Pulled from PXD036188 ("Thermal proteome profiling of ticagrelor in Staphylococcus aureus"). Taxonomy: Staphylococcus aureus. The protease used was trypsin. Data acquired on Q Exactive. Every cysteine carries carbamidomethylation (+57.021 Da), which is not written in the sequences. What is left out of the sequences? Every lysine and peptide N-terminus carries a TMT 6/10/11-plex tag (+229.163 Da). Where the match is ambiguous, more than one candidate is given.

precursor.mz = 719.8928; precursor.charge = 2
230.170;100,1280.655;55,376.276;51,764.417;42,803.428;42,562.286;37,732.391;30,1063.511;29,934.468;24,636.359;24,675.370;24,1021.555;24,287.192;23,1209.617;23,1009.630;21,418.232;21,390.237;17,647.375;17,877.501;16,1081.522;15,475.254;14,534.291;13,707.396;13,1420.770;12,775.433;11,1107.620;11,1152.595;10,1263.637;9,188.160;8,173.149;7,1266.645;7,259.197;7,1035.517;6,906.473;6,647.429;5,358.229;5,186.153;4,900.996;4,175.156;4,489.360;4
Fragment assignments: 376.276 y1 +K, 636.359 y3 +ME, 707.396 y4 +A, 764.417 y5 +G, 877.501 y6 +L, 1021.555 y8 +GS, 1152.595 y9 +M, 287.192 b1 +G, 418.232 b2 +M, 475.254 b3 +G, 562.286 b4 +S, 675.370 b5 +L, 732.391 b6 +G, 803.428 b7 +A, 934.468 b8 +M, 1063.511 b9 +E, 259.197 a1, 390.237 a2, 534.291 a4, 647.375 a5, 775.433 a7, 906.473 a8, 1035.517 a9, 230.170 intact tag
Match: GMGSLGAMEK
Posterior probability: 0.99
Calculated mass: 1437.7726 Da
Matched intensity: 75%
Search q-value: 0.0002
Neutral mass: 1437.771 Da
Stretches of unproven order: none